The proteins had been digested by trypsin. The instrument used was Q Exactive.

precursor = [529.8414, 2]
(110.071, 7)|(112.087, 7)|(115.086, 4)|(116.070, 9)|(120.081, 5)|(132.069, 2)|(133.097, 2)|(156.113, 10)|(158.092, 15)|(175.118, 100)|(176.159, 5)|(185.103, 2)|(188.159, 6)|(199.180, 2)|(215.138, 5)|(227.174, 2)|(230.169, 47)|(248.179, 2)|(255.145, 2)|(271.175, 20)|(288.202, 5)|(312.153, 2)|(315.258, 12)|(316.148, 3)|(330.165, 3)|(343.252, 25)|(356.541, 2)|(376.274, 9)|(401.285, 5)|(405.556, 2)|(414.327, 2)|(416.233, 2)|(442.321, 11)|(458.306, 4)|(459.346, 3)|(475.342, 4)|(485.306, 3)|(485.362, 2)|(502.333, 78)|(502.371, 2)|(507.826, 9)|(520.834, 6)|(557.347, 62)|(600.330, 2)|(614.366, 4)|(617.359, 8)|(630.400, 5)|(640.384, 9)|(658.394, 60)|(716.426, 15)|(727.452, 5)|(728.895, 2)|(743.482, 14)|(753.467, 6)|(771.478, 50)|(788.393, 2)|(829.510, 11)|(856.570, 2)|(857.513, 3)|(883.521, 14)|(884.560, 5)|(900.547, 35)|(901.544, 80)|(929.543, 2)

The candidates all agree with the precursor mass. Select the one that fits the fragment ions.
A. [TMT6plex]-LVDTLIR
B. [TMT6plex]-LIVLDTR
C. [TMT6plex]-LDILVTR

Candidate A.

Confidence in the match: 95%
Peak labels: 175.12 -> y1 | 288.20 -> y2 | 401.29 -> y3 | 502.33 -> y4 | 617.36 -> y5 | 716.43 -> y6 | 343.25 -> b1 | 442.32 -> b2 | 557.35 -> b3 | 658.39 -> b4 | 771.48 -> b5 | 884.56 -> b6 | 158.09 -> y1-NH3 | 271.18 -> y2-NH3 | 485.31 -> y4-NH3 | 600.33 -> y5-NH3 | 640.38 -> b4-H2O | 753.47 -> b5-H2O | 315.26 -> a1 | 414.33 -> a2 | 630.40 -> a4 | 743.48 -> a5 | 856.57 -> a6 | 520.83 -> precursor-H2O++ | 199.18 -> LI-CO internal | 215.14 -> TL internal | 227.17 -> LI internal | 312.15 -> DTL-H2O internal | 316.15 -> VDT internal | 330.17 -> DTL internal | 112.09 -> Imm-R-NH3 | 230.17 -> intact tag